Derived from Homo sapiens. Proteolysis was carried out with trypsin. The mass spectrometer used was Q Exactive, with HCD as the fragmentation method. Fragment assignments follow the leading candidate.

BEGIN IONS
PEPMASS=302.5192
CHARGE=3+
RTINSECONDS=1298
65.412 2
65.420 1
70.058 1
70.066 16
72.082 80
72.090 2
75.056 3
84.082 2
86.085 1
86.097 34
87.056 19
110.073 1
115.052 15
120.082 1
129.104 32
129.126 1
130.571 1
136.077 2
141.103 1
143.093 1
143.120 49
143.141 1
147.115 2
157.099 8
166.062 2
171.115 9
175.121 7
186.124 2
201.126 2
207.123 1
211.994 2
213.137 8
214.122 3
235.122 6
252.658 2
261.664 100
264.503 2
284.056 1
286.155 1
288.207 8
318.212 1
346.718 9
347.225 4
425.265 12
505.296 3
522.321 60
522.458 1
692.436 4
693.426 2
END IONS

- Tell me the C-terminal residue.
  R, arginine.

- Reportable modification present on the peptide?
  No.

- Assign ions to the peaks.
  y1 +R 175.121
y2 +I 288.207
y3 +H 425.265
y3(2+) 213.137
y4 +P 522.321
y4(2+) 261.664
y6 +GI 692.436
y6(2+) 346.718
y7(3+) +V 264.503
b2 +GG 115.052
b3 +V 214.122
y4-17 505.296
a2 87.056
a3 186.124
internal GV-28 129.104
internal GI-28 143.120
internal GV 157.099
internal GI 171.115
internal PH 235.122
Imm-P 70.066
Imm-V 72.082
Imm-L/I 86.097
Imm-H 110.073

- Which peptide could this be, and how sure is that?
  GGVGIPHIR (99%)